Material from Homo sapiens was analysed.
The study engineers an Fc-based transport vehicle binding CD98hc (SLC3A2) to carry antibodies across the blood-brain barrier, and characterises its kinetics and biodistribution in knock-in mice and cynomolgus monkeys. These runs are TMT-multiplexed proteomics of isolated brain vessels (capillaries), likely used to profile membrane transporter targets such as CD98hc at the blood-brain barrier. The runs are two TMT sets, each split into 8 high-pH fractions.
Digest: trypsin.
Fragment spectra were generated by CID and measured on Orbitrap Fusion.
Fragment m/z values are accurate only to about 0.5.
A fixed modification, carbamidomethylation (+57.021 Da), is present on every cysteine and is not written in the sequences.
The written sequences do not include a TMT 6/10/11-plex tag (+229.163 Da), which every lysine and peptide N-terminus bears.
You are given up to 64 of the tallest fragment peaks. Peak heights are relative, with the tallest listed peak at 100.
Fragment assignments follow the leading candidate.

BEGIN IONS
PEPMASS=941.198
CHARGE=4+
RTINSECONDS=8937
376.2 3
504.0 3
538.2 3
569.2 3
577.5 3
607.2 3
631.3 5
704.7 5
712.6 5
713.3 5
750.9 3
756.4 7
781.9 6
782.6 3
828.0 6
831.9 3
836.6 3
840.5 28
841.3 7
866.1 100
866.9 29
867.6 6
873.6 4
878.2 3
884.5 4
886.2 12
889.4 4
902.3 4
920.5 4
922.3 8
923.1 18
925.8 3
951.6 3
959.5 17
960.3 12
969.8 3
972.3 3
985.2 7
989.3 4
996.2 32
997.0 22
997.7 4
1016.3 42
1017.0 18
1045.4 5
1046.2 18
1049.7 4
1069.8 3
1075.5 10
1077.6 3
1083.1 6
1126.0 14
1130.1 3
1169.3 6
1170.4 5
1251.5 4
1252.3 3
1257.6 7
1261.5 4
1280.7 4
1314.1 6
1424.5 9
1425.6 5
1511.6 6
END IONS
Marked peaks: y16^2 (866.1), b13^2 (886.2), b6 (889.4), y17^2 (922.3), b14^2 (959.5), y18^2 (996.2), b15^2 (1016.3), b7 (1075.5), y20^2 (1126.0), b9 (1261.5), b10 (1424.5), b10 iso1 (1425.6), b11 (1511.6)
Likeliest peptide: VDSDDQWGEYSCVFLPEPM[+15.9949]GTANIQLHGPPR picked at isotope +1, 0.30
Precursor neutral mass: 3760.763 Da (M+1 peak)